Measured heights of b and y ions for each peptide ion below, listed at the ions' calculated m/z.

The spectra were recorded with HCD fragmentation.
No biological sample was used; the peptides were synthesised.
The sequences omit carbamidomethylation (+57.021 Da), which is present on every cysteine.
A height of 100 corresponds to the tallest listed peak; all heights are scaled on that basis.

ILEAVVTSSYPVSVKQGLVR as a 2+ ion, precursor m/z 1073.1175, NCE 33
175.119	6	y1
227.175	22	b2
274.187	1	y2
356.218	22	b3
427.255	36	b4
444.293	6	y4
526.324	27	b5
541.838	6	y10²⁺
572.352	7	y5
623.369	1	y11²⁺
625.392	10	b6
666.885	1	y12²⁺
700.446	11	y6
710.401	2	y13²⁺
726.440	4	b7
760.925	6	y14²⁺
799.515	4	y7
810.459	7	y15²⁺
859.994	4	y16²⁺
886.547	12	y8
895.512	5	y17²⁺
960.033	4	y18²⁺
985.615	5	y9
1016.576	1	y19²⁺
1082.668	100	y10
1245.731	25	y11
1332.763	29	y12
1419.795	32	y13
1520.843	48	y14
1619.911	29	y15
1718.980	4	y16

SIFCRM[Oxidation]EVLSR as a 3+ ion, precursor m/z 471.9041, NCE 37
175.119	99	y1
201.123	56	b2
262.151	32	y2
375.235	70	y3
406.183	18	b6²⁺
453.745	11	y7²⁺
474.303	51	y4
533.760	30	y8²⁺
603.346	33	y5
607.294	100	y9²⁺
750.381	5	y6
811.359	4	b6

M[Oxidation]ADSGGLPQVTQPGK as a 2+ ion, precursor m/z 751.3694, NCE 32
147.113	7	y1
204.134	11	y2
219.080	41	b2
301.187	100	y3
334.107	24	b3
421.139	10	b4
427.740	7	y8²⁺
429.246	8	y4
478.160	3	b5
530.293	22	y5
535.182	12	b6
629.362	11	y6
648.266	17	b7
745.319	1	b8
757.420	3	y7
854.473	95	y8
873.377	2	b9
967.557	5	y9
972.445	3	b10
1024.579	8	y10
1073.493	1	b11
1081.600	13	y11
1168.632	14	y12
1201.552	2	b12
1283.659	10	y13
1354.696	2	y14

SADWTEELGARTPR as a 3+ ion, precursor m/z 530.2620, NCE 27
159.076	18	b2
175.119	1	y1
274.103	11	b3
329.193	1	y6²⁺
373.219	1	y3
385.735	3	y7²⁺
450.257	5	y8²⁺
460.183	2	b4
514.778	21	y9²⁺
561.230	1	b5
565.302	75	y10²⁺
658.341	50	y11²⁺
715.855	100	y12²⁺
751.373	5	y13²⁺

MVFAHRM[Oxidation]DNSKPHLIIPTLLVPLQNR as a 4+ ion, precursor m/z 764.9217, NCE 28
175.119	8	y1
314.182	25	y5²⁺
363.716	4	y6²⁺
417.220	5	y3
530.305	4	y4
627.357	100	y5
636.331	11	b16³⁺
668.682	3	b17³⁺
702.364	10	b18³⁺
726.426	12	y6
740.059	13	b19³⁺
777.754	5	b20³⁺
839.510	7	y7
897.451	7	b15²⁺
953.993	16	b16²⁺
1053.043	6	b18²⁺
1109.585	16	b19²⁺
1150.694	7	y10
1166.127	10	b20²⁺

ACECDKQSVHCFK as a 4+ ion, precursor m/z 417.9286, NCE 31
147.113	27	y1
232.075	19	b2
294.181	20	y2
296.139	53	y4²⁺
345.180	2	y8³⁺
345.673	7	y5²⁺
361.118	3	b3
383.522	2	y9³⁺
389.189	12	y6²⁺
436.866	16	y10³⁺
446.668	2	b7²⁺
453.219	7	y7²⁺
454.212	72	y3
479.880	12	y11³⁺
508.201	5	b12³⁺
517.266	24	y8²⁺
533.223	71	y12³⁺
574.779	22	y9²⁺
591.271	100	y4
654.795	56	y10²⁺
690.339	16	y5
719.316	11	y11²⁺
777.371	38	y6
905.430	10	y7
1033.525	3	y8
1148.552	2	y9

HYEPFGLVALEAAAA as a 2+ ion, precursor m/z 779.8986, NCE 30
161.092	10	y2
232.129	3	y3
301.130	4	b2
303.166	2	y4
422.703	13	b7²⁺
430.172	6	b3
432.209	1	y5
472.237	64	b8²⁺
507.756	100	b9²⁺
545.293	1	y6
564.298	47	b10²⁺
628.819	34	b11²⁺
664.338	10	b12²⁺
674.293	3	b5
699.856	1	b13²⁺
731.315	5	b6
735.375	1	b14²⁺
828.483	1	y9
844.399	29	b7
943.467	32	b8
1014.504	49	b9
1127.588	11	b10
1256.631	7	b11
1327.668	4	b12
1398.705	2	b13

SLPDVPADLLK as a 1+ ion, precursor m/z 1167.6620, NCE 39
147.113	23	y1
201.123	39	b2
260.197	20	y2
373.281	28	y3
413.203	9	b4
488.308	30	y4
559.345	11	y5
656.398	100	y6
680.361	18	b7
755.466	13	y7
967.546	17	y9

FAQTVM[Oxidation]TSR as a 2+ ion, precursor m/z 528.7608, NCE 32
175.119	46	y1
219.113	61	b2
255.621	2	y4²⁺
262.151	15	y2
305.155	9	y5²⁺
347.171	23	b3
355.679	2	y6²⁺
363.199	37	y3
419.708	15	y7²⁺
448.219	7	b4
455.227	2	y8²⁺
510.234	57	y4
547.287	2	b5
609.302	46	y5
710.350	100	y6
795.371	1	b7
838.409	55	y7
909.446	16	y8

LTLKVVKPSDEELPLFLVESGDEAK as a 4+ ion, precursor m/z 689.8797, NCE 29
147.113	6	y1
215.139	5	b2
218.150	10	y2
347.193	6	y3
368.161	1	y7²⁺
417.696	12	y8²⁺
456.318	3	b4
462.219	4	y4
474.238	5	y9²⁺
484.948	2	b13³⁺
517.299	6	b14³⁺
519.241	31	y5
547.772	2	y10²⁺
555.386	6	b5
604.017	5	b16³⁺
605.856	1	b11²⁺
606.273	65	y6
641.712	2	b17³⁺
652.840	2	y12²⁺
654.455	26	b6
670.377	10	b12²⁺
726.919	47	b13²⁺
735.316	100	y7
775.445	15	b14²⁺
831.987	89	b15²⁺
834.384	69	y8
905.522	69	b16²⁺
947.468	19	y9
962.064	21	b17²⁺
1094.536	4	y10
1452.831	5	b13

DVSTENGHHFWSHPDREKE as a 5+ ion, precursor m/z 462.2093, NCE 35
148.060	100	y1
203.103	7	y3²⁺
215.103	12	b2
276.155	29	y2
281.153	2	y4²⁺
302.135	4	b3
387.193	26	y6²⁺
405.198	3	y3
455.723	5	y7²⁺
489.897	4	y11³⁺
499.239	5	y8²⁺
554.590	4	y13³⁺
561.299	11	y4
592.278	5	y9²⁺
592.605	9	y14³⁺
635.619	5	y15³⁺
665.812	7	y10²⁺
669.302	3	y16³⁺
676.326	3	y5
734.342	9	y11²⁺
773.379	26	y6
910.438	2	y7
997.470	2	y8
1183.549	2	y9

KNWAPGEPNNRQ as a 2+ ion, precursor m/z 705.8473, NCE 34
147.076	3	y1
243.145	10	b2
303.178	1	y2
417.220	1	y3
429.224	8	b3
456.220	9	y8²⁺
491.739	2	y9²⁺
500.262	18	b4
531.263	1	y4
597.314	1	b5
628.316	29	y5
632.813	1	b11²⁺
654.336	1	b6
757.359	2	y6
783.378	7	b7
814.380	6	y7
911.433	100	y8
982.470	22	y9
994.474	1	b9
1168.549	14	y10
1282.592	7	y11

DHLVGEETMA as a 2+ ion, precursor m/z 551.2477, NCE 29
221.095	62	y2
253.093	29	b2
322.143	6	y3
366.177	56	b3
390.680	6	b7²⁺
441.204	24	b8²⁺
465.246	55	b4
506.724	29	b9²⁺
522.267	15	b5
651.310	41	b6
780.352	58	b7
881.400	100	b8

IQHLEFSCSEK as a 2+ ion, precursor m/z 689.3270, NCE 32
147.113	19	y1
242.150	18	b2
276.155	6	y2
363.187	13	y3
379.209	49	b3
492.293	7	b4
508.237	9	b8²⁺
523.218	10	y4
568.756	100	y9²⁺
610.250	21	y5
621.336	7	b5
632.785	4	y10²⁺
757.319	32	y6
768.404	4	b6
855.436	2	b7
886.361	68	y7
999.445	64	y8
1015.467	11	b8
1102.499	3	b9
1136.504	60	y9
1231.541	2	b10